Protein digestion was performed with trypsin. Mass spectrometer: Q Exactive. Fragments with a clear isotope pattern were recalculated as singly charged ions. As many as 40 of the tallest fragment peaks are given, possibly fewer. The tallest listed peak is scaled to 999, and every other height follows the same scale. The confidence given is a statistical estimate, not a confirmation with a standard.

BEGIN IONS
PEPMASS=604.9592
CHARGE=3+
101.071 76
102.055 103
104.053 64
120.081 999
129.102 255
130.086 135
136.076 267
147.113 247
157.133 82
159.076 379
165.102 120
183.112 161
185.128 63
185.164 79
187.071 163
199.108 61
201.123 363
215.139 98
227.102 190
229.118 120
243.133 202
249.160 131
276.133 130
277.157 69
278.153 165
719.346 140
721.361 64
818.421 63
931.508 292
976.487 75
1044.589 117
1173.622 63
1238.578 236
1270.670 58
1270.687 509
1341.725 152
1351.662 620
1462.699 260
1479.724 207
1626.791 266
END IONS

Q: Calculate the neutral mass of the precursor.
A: Result 1811.856 Da; calc: (m/z − 1.00728) × 3.

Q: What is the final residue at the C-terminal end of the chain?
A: K, that is, lysine.

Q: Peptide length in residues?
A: It contains 15 residues.

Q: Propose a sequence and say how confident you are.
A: DAFQLFDRTPTNEMK
Confidence: confident

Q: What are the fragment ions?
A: 101.071 is imm Q, 102.055 is imm E, 104.053 is imm M, 120.081 is imm F, 129.102 is y1-H2O, 130.086 is y1-NH3, 147.113 is y1, 159.076 is a2, 187.071 is b2, 199.108 is internal TP, 276.133 is internal FQ, 278.153 is y2, 976.487 is y8, 1238.578 is y10, 1351.662 is y11, 1462.699 is y12-NH3, 1479.724 is y12, 1626.791 is y13